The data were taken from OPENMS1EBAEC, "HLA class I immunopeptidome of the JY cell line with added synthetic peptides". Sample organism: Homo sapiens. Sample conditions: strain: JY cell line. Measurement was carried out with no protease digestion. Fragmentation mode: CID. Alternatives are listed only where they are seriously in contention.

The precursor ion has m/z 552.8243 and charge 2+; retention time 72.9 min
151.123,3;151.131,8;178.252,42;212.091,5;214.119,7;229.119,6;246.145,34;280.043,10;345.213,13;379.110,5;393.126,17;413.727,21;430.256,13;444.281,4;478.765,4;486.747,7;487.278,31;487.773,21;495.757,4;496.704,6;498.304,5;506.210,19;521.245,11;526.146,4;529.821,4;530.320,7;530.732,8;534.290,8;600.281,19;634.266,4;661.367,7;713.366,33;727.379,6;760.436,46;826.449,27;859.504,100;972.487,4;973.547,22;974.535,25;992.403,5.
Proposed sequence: RLLDYVVNI
Chance of being right: 0.99
Elemental formula: C51H85N13O14
Precursor mass error: +0.1 ppm
Backbone bonds with an ion: 5 of 8
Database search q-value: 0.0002
Stretches of unproven order: R1-D4
Ion assignments: 214.12 [internal-VN]; 229.12 [y2-NH3]; 246.15 [y2]; 345.21 [y3]; 430.26 [b7++]; 444.28 [y4]; 478.77 [b8-NH3++]; 487.28 [b8++]; 498.30 [b4]; 661.37 [b5]; 760.44 [b6]; 859.50 [b7]; 973.55 [b8]